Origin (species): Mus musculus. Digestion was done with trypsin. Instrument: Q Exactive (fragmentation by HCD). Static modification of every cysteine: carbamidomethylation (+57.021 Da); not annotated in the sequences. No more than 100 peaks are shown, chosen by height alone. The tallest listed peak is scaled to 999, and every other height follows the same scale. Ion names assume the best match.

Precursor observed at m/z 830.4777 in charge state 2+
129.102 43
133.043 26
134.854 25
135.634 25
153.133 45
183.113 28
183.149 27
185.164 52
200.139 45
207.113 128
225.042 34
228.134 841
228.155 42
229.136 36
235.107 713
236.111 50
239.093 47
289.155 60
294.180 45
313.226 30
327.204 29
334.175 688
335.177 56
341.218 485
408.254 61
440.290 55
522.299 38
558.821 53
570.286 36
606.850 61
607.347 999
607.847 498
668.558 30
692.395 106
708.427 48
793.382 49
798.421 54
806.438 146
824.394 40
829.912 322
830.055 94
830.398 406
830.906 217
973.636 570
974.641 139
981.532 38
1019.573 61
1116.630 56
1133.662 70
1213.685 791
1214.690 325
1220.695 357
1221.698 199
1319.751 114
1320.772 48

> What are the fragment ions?
153.133 [y1+ +K(+6.02)], 408.254 [y4+ +PSA], 522.299 [y5+ +N], 1019.573 [y10+], 1116.630 [y11+ +P], 558.821 [y11++], 1213.685 [y12+ +P], 607.347 [y12++], 235.107 [b2+ +SF], 334.175 [b3+ +V], 207.113 [a2+], 200.139 [internal-IN-CO], 228.134 [internal-IN], 229.136 [internal-IN 13C], 236.111 [b2+ 13C], 335.177 [b3+ 13C], 607.847 [y12++ 13C], 1214.690 [y12+ 13C]

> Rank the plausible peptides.
  SFVIPPAELAINPSAK(+6.02) (confident, 99%)